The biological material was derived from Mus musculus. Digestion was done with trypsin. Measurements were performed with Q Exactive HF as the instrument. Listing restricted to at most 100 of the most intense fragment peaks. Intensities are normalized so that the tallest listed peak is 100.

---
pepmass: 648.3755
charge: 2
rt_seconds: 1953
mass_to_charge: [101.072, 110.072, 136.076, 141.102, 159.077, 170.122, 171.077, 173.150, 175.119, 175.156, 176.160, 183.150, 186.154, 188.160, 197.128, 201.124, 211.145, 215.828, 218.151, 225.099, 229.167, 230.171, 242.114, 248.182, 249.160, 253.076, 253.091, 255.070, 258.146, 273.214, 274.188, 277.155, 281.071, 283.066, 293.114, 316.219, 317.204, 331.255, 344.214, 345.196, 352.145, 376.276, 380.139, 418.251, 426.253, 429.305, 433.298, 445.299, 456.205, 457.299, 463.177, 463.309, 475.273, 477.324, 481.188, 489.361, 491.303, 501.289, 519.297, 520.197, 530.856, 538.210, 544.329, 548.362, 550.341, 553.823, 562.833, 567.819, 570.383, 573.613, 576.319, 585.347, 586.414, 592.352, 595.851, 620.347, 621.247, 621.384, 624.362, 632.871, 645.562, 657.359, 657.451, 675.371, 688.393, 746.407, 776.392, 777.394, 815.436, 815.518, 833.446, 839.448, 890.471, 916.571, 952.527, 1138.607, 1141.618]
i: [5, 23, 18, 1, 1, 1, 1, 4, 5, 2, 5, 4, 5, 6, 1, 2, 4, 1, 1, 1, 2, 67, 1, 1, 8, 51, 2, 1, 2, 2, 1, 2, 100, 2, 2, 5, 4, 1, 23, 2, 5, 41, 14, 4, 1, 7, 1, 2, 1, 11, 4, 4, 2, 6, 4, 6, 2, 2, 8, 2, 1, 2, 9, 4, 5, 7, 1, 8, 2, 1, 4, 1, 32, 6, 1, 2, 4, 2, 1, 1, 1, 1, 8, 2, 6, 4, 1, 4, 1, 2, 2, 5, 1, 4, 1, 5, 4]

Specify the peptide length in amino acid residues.
8 residues long.

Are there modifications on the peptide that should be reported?
Yes. Mods: a TMT 6/10/11-plex tag on the N-terminus and a TMT 6/10/11-plex tag on K8.

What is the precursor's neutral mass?
It comes to 1294.736 Da, via (m/z − 1.00728) × 2.

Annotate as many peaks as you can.
y1 +K[+229.1629] 376.28, y2 +S 463.31, y3 +S 550.34, y4 +A 621.38, y6 +SM 839.45, y7 +I 952.53, b1 +[+229.1629]-N 344.21, b2 +I 457.30, b3 +S 544.33, b4 +M 675.37, b5 +A 746.41, b6 +S 833.45, y2-H2O 445.30, b4-H2O 657.36, b6-H2O 815.44, a1 316.22, a2 429.31, tag ion 230.17

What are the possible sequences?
{"[+229.1629]-NISMASSK[+229.1629]": "confident"}

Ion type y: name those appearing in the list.
y1, y2, y3, y4, y6 and y7.

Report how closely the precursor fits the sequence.
The m/z calculates to 648.3733, so the error is +3.4 ppm.

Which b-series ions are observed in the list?
b1, b2, b3, b4, b5 and b6.

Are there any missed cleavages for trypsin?
Missed cleavages: none.